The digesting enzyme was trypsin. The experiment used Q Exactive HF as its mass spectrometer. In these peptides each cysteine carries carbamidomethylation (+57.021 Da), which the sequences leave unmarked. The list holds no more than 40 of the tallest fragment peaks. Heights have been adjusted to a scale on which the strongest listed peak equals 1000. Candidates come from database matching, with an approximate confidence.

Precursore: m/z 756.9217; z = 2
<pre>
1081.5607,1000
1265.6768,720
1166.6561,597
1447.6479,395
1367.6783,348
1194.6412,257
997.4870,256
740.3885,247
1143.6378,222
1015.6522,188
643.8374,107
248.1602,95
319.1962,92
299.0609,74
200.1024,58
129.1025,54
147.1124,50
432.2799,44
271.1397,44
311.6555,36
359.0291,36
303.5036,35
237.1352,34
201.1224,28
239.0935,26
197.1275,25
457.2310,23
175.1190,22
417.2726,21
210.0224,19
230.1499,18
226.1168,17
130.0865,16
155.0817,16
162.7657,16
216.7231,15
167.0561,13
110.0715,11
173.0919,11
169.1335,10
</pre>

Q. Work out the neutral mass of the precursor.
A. The m/z less the proton mass (1.00728), all multiplied by 2, is 1511.829 Da.

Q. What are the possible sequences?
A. AGAAVEDRTPLLATK, 99%

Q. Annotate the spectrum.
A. y1 = 147.1124, y2 = 248.1602, y3 = 319.1962, y4 = 432.2799, y10 = 1143.6378, b3 = 200.1024, b4 = 271.1397, b11 = 1081.5607, b12 = 1194.6412, b13 = 1265.6768, y1-H2O = 129.1025, y1-NH3 = 130.0865, y2-H2O = 230.1499, a12 = 1166.6561, int AT-H2O = 155.0817, int AT = 173.0919

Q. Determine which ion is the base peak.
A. m/z 1081.5607 represents b11, namely the first 11 residues (AGAAVEDRTPL), charge 1+.